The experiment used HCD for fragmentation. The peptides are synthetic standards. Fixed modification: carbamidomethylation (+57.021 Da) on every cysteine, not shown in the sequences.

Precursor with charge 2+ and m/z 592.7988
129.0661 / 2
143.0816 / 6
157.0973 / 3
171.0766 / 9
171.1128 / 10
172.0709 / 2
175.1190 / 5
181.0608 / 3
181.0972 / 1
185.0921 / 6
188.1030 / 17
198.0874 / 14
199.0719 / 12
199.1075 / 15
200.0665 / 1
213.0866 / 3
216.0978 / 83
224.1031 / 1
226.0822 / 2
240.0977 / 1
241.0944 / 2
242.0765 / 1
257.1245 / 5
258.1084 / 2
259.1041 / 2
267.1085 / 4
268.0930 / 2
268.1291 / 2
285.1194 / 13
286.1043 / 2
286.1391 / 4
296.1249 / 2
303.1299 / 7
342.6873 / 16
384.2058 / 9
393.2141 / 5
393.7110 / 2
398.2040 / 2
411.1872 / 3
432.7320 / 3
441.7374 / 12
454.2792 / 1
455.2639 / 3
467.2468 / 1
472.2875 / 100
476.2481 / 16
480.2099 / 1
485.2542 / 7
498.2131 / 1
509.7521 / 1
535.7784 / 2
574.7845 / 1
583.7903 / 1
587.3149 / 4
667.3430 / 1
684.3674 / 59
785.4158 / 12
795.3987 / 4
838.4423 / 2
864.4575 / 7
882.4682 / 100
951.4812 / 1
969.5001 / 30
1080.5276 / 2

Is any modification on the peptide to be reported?
No, none to report.

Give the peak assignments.
* 157.0973 = internal-SP-CO
* 171.1128 = internal-PT-CO
* 175.1190 = y(1)
* 181.0972 = internal-PT-H2O
* 185.0921 = internal-SP
* 188.1030 = a(2)
* 198.0874 = b(2)-H2O
* 199.0719 = b(2)-NH3
* 199.1075 = internal-PT
* 213.0866 = internal-PD
* 216.0978 = b(2)
* 268.1291 = internal-TSP-H2O
* 285.1194 = b(3)-H2O
* 286.1043 = b(3)-NH3
* 286.1391 = internal-TSP
* 303.1299 = b(3)
* 342.6873 = y(6)(2+)
* 384.2058 = y(7)-H2O(2+)
* 393.2141 = y(7)(2+)
* 411.1872 = internal-PTPD
* 432.7320 = y(8)-H2O(2+)
* 441.7374 = y(8)(2+)
* 454.2792 = y(4)-H2O
* 455.2639 = y(4)-NH3
* 472.2875 = y(4)
* 476.2481 = y(9)-H2O(2+)
* 485.2542 = y(9)(2+)
* 535.7784 = y(10)(2+)
* 583.7903 = precursor-H2O(2+)
* 587.3149 = y(5)
* 667.3430 = y(6)-NH3
* 684.3674 = y(6)
* 785.4158 = y(7)
* 864.4575 = y(8)-H2O
* 882.4682 = y(8)
* 951.4812 = y(9)-H2O
* 969.5001 = y(9)

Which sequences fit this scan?
NTSPTPDPTVR
Confidence in the match: very high, 99%
Close rivals: none found

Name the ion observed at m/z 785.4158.
The identity of the m/z 785.4158 peak is y(7): the last 7 residues (TPDPTVR), charge 1+.

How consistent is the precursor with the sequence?
Error in ppm: -0.2 (calculated m/z 592.7989).